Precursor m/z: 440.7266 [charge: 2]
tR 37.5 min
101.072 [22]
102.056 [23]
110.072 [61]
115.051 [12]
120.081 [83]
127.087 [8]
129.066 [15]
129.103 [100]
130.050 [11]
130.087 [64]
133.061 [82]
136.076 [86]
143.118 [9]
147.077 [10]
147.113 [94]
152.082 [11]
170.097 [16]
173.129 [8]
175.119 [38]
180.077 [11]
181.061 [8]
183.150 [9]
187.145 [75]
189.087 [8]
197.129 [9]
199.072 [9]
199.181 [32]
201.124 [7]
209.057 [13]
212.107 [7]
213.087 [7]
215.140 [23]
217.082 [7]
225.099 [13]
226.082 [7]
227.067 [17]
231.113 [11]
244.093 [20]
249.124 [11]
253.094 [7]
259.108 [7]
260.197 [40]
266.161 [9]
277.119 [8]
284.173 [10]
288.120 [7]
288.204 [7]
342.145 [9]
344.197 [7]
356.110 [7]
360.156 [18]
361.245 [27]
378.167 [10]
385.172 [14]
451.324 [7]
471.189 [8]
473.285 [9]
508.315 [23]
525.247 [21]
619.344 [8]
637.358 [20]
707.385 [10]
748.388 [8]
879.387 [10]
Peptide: DQEFTIK
Confidence: 99%
Other candidates: -
Modifications: none
Intensity explained: 43%
Bond coverage: 5 of 6
Source protein: Filamin A (FLNA, F7BH02)
Position in protein: 988-994
Residues whose order the peaks leave open: D1-Q2
Peak assignments:
m/z 101.07: imm. Q
m/z 102.06: imm. E
m/z 120.08: imm. F
m/z 129.10: y1-H2O
m/z 130.09: y1-NH3
m/z 147.11: y1
m/z 226.08: b2-H2O
m/z 227.07: b2-NH3
m/z 244.09: b2
m/z 260.20: y2
m/z 356.11: b3-NH3
m/z 360.16: int EFT-H2O
m/z 361.25: y3
m/z 378.17: int EFT
m/z 508.32: y4
m/z 619.34: y5-H2O
m/z 637.36: y5
m/z 748.39: y6-NH3

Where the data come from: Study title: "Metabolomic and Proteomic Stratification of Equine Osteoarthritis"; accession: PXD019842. This sample is of Equus caballus origin. Proteins were cut into peptides with trypsin. Mass spectrometer: Q Exactive.